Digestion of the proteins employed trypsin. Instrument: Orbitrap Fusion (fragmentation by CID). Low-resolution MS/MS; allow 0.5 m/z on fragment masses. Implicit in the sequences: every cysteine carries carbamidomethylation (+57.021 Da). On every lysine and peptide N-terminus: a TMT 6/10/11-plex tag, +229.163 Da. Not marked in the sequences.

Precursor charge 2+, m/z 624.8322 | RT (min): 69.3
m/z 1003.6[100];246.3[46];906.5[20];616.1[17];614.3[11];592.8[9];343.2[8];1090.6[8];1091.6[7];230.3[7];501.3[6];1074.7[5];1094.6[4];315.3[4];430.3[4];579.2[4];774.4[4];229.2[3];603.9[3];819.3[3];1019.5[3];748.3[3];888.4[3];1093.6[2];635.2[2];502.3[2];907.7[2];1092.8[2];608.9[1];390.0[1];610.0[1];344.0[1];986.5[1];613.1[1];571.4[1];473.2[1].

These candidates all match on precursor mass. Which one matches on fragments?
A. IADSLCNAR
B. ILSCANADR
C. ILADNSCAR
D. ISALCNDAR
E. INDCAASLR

D fits best. b and y ion matches: 6 for A, 5 for B, 5 for C, 13 for D and 3 for E.

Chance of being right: 99%
Explained peaks:
246.3 → y(2)
315.3 → a(1)
343.2 → b(1)
430.3 → b(2)
501.3 → b(3)
502.3 → b(3) iso1
614.3 → b(4)
616.1 → p-H2O^2
635.2 → y(5)
748.3 → y(6)
774.4 → b(5)
819.3 → y(7)
906.5 → y(8)
1003.6 → b(7)
1074.7 → b(8)